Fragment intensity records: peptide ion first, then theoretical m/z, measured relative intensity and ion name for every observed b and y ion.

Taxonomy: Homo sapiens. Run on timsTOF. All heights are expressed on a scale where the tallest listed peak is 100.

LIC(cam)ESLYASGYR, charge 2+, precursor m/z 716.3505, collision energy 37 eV
387.206; 55 "b3+"
395.204; 55 "y3+"
482.236; 29 "y4+"
516.249; 55 "b4+"
553.273; 63 "y5+"
603.281; 54 "b5+"
716.336; 100 "y6+"
716.365; 57 "b6+"
829.420; 30 "y7+"
916.452; 58 "y8+"
1045.495; 82 "y9+"
1205.526; 38 "y10+"

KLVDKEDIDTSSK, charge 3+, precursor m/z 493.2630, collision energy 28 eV
234.145; 17 "y2+"
321.177; 75 "y3+"
341.255; 53 "b3+"
422.225; 44 "y4+"
456.282; 40 "b4+"
471.269; 23 "b8++"
511.754; 77 "y9++"
537.251; 100 "y5+"
569.267; 58 "y10++"
584.377; 43 "b5+"
618.801; 37 "y11++"
650.336; 93 "y6+"
675.343; 48 "y12++"
713.419; 42 "b6+"
765.362; 37 "y7+"
894.405; 94 "y8+"
1022.500; 78 "y9+"
1137.527; 22 "y10+"
1236.595; 88 "y11+"

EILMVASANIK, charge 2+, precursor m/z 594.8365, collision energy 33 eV
243.134; 100 "b2+"
374.240; 54 "y3+"
532.309; 100 "y5+"
586.327; 66 "b5+"
603.346; 11 "y6+"
702.414; 37 "y7+"
815.433; 44 "b8+"
833.455; 64 "y8+"
929.476; 45 "b9+"
946.539; 61 "y9+"